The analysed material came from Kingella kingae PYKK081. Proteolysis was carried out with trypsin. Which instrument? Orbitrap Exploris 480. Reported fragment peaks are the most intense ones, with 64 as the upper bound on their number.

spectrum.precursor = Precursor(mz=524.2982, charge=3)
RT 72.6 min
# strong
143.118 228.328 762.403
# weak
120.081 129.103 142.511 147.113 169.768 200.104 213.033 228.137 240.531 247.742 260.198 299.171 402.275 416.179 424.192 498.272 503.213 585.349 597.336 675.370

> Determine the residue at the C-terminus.
K, that is, lysine.

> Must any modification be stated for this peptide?
No modification to report.

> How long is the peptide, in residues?
Peptide length = 17 residues.

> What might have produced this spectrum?
GIQAGAVLVSGSEAAIK
How sure: very strong

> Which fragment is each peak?
mz,ion
147.113,y1+
260.198,y2+
402.275,y4+
675.370,y7+
762.403,y8+
299.171,b3+
498.272,b6+
597.336,b7+
129.103,y1-H2O+
143.118,a2+
200.104,int(QA)
228.137,int(GAV)